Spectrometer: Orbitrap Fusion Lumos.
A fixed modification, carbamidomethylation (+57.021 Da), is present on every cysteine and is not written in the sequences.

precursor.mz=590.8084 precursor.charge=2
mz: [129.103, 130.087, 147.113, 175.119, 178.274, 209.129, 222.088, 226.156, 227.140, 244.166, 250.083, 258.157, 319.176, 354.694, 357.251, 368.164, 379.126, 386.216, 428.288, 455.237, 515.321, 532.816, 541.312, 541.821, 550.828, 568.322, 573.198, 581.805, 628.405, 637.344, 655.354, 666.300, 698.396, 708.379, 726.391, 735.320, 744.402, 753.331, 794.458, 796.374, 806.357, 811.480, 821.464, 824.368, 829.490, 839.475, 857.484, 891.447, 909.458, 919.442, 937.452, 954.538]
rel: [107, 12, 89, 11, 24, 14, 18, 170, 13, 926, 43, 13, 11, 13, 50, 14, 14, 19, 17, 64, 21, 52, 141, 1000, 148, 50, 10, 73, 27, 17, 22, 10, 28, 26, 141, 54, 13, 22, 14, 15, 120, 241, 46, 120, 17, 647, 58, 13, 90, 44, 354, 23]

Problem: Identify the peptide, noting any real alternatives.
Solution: RTQS(ph)LSALPK
Reliability: near certain, 98%
Could also be: nothing close

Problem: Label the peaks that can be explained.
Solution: 129.10 y1-18; 130.09 y1-17; 147.11 y1; 226.16 y2-18; 227.14 y2-17; 244.17 y2; 258.16 b2; 357.25 y3; 368.16 b6-18(2+); 386.22 b3; 428.29 y4; 455.24 b4-98; 515.32 y5; 541.82 precursor-98(2+); 568.32 b5-98; 581.81 precursor-18(2+); 628.41 y6; 655.35 b6-98; 666.30 b5; 726.39 b7-98; 735.32 b6-18; 753.33 b6; 796.37 a7; 806.36 b7-18; 824.37 b7; 839.48 b8-98; 909.46 a8; 919.44 b8-18; 937.45 b8

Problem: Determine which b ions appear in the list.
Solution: b2, b3, b5, b6, b7 and b8.